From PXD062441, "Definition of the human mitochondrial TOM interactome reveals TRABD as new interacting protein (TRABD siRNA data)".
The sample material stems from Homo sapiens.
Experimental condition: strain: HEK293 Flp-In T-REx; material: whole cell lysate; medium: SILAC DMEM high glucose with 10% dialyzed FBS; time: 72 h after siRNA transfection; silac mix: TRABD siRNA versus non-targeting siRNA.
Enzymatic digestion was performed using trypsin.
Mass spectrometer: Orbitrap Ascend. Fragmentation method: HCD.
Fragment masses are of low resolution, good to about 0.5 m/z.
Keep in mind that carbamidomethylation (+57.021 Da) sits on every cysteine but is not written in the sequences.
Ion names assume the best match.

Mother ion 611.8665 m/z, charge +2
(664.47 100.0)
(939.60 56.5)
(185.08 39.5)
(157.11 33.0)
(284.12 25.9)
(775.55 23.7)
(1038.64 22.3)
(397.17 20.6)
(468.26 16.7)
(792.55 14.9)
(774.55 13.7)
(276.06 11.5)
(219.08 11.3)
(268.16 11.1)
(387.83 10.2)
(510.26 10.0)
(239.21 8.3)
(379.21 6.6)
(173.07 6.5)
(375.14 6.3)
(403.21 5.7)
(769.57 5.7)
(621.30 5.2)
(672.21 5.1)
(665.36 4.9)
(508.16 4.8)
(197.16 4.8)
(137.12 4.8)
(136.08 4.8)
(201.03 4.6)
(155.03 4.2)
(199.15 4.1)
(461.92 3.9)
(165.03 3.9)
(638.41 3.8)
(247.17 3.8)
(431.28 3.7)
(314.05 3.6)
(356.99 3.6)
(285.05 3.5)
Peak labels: 155.03 = y1 +K[Label:13C(6)15N(2)]; 268.16 = y2 +L; 397.17 = y3 +E; 468.26 = y4 +A; 664.47 = y6 +PV; 792.55 = y7 +Q; 939.60 = y8 +F; 1038.64 = y9 +V; 185.08 = b2 +AL; 284.12 = b3 +V; 431.28 = b4 +F; 137.12 = y1-H2O; 379.21 = y3-H2O; 774.55 = y7-H2O; 775.55 = y7-NH3; 387.83 = y7-H2O++; 638.41 = b6-H2O; 157.11 = a2; 403.21 = a4; 665.36 = y6 isotope
Interpretation: ALVFQPVAELK[Label:13C(6)15N(2)] (0.99)
Mods: a heavy SILAC label on K11
Calculated mass: 1221.7213 Da
Share of listed intensity explained: 79%
Protein match: ATP-dependent 6-phosphofructokinase, muscle type (PFKM, P08237)
Position in protein: 717-727
Species: Homo sapiens
Order not fixed by the main ion series: A1-L2, P6-V7